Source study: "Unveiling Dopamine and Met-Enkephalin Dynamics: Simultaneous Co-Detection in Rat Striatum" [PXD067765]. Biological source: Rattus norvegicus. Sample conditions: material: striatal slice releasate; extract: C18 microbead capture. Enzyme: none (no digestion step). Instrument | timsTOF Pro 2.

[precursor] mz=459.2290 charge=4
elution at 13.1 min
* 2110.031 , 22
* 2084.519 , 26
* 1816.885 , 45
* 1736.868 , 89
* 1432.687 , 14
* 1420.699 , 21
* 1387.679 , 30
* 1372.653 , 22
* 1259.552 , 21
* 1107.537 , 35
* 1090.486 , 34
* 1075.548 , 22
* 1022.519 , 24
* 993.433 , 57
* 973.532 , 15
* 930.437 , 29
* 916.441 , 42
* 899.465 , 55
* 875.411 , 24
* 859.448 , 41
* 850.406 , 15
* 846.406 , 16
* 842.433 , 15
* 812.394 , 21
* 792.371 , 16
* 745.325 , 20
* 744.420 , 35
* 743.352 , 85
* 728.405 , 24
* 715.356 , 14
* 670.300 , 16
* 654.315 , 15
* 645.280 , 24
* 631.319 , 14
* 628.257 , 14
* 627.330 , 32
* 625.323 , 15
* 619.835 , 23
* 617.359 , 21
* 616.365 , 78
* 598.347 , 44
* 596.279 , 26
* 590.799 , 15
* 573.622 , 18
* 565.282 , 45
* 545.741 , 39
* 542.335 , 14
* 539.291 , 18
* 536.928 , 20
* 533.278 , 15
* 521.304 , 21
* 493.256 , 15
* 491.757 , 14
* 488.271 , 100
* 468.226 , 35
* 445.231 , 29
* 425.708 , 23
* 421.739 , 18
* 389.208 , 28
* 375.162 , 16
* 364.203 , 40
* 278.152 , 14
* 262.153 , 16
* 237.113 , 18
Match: PGYKHAGTYDQKVQGGK
P(correct): 0.99
Close rivals: n/a
Modified residues: none
Molecular formula: C81H124N24O25
Monoisotopic mass: 1832.9169 Da
Error: -16.4 ppm
Protein match: Tubulin polymerization-promoting protein (Tppp, D3ZQL7)
Organism: Rattus norvegicus
Measured neutral mass: 1832.887 Da
Residues the ladder does not order: G2-A6, G7-T8, Q14-K17
Interpreted peaks: 488.271 is y5, 1736.868 is y16, 616.365 is y6, 565.282 is b5-H2O, 859.448 is y8, 364.203 is y7-NH3(2+), 545.741 is b10(2+), 744.420 is y7, 1090.486 is b10, 389.208 is y4, 1022.519 is y9, 617.359 is y6 isotope, 812.394 is b8, 590.799 is y11(2+), 654.315 is b6, 842.433 is y8-NH3